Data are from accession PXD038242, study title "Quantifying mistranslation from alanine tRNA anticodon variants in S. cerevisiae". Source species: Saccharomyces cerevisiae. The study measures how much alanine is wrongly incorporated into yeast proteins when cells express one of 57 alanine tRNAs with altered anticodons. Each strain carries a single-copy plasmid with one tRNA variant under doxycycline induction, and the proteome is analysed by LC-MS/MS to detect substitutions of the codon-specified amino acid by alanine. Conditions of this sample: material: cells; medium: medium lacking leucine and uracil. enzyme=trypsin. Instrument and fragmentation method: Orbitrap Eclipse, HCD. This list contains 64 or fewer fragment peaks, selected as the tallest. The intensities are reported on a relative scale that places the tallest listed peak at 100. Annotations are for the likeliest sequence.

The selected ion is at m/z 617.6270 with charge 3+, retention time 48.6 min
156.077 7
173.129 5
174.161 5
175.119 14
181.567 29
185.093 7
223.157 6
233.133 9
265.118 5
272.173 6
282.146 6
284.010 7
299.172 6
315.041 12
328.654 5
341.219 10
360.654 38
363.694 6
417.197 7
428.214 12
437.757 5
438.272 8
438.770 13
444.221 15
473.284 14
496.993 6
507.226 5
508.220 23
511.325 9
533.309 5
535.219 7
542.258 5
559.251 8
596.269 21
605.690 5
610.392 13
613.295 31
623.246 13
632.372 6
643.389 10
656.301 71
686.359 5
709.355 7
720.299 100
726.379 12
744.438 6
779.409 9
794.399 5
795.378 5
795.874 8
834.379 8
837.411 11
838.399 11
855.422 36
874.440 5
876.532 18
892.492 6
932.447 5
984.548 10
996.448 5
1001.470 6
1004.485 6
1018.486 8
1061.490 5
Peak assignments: 175.119 y1; 282.146 b2-NH3; 299.172 b2; 328.654 y6-CH4SO 2+; 360.654 y6 2+; 363.694 b6 2+; 417.197 y7 2+; 428.214 b3; 444.221 y4-CH4SO; 508.220 y4; 542.258 b4; 559.251 y5-CH4SO; 596.269 b5-NH3; 613.295 b5; 623.246 y5; 656.301 y6-CH4SO; 709.355 b6-NH3; 720.299 y6; 726.379 b6; 837.411 b7-H2O; 838.399 b7-NH3; 855.422 b7; 932.447 y8-CH4SO; 996.448 y8; 1018.486 b8; 1061.490 y9-CH4SO
Best candidate: [Acetyl]-QKENAIEYLPDGEM[Oxidation]R
Certainty: likely
Runners-up: QK[Acetyl]ENAIEYLPDGEM[Oxidation]R, unlikely
Too few site-determining ions to place the modification firmly.
Protein's organism: Saccharomyces cerevisiae; Neutral mass: 1849.859 Da